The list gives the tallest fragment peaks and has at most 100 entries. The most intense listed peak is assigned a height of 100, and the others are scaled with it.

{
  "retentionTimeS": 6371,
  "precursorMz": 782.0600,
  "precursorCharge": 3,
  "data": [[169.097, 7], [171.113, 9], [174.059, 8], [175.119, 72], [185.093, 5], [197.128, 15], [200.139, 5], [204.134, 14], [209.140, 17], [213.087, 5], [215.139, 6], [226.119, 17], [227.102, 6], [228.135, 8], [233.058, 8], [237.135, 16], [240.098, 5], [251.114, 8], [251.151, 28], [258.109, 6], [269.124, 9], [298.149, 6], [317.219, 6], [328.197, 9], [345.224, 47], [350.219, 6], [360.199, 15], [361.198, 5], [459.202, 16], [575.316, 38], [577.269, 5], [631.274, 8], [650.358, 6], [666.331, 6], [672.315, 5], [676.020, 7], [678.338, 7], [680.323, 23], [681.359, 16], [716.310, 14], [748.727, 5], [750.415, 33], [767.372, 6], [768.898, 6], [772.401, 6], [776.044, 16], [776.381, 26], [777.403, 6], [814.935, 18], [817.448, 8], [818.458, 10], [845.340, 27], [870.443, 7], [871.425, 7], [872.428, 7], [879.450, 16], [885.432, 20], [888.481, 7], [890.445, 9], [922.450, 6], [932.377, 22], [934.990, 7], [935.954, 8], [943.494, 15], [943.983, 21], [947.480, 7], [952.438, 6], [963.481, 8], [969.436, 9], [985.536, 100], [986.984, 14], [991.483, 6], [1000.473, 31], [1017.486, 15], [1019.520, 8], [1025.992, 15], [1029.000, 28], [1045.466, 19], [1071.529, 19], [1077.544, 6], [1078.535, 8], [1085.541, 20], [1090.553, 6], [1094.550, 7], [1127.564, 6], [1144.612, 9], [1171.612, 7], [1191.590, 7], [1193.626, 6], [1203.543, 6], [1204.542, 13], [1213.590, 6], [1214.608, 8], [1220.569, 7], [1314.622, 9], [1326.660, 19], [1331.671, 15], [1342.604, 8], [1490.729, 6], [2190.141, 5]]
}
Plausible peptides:
  [Acetyl]-MERQEESLSARPALETEGLR	0.99
Modified residues: acetylation on the N-terminus; Molecular formula: C96H162N30O36S; Intensity explained: 55%; Protein match: Selenoprotein S (SELENOS, Q9BQE4); Location: 1-20; Protein's organism: Homo sapiens
Fragment annotation: {"985.536": "y(9)", "175.119": "y(1)", "345.224": "y(3)", "575.316": "y(5)", "750.415": "y(14)^2", "1000.473": "b(17)^2", "1029.000": "b(18)^2", "845.340": "b(6)", "776.381": "precursor-17^3", "680.323": "b(11)^2", "932.377": "b(7)", "1085.541": "b(19)^2", "885.432": "b(15)^2", "1045.466": "b(8)", "814.935": "y(15)^2", "459.202": "b(3)", "681.359": "y(18)^3", "776.044": "precursor-18^3", "879.450": "y(16)^2", "943.494": "y(17)^2", "716.310": "b(5)", "328.197": "y(3)-17", "171.113": "internal GL", "817.448": "y(7)", "935.954": "b(16)^2", "174.059": "b(1)", "1342.604": "b(11)-17", "888.481": "y(8)", "169.097": "internal PA", "870.443": "y(16)-18^2", "258.109": "internal QE", "1203.543": "b(10)", "650.358": "y(12)^2", "1077.544": "y(19)-17^2", "991.483": "b(17)-18^2", "240.098": "internal QE-18"}

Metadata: Source species: Homo sapiens. Sample details: material: colon mucosa biopsy (sigmoid); clinical group: ulcerative colitis (non-inflamed tissue); method: nanoLC C18, Q Exactive Plus, positive DDA, label-free. Digested with trypsin. Dissociation method: HCD.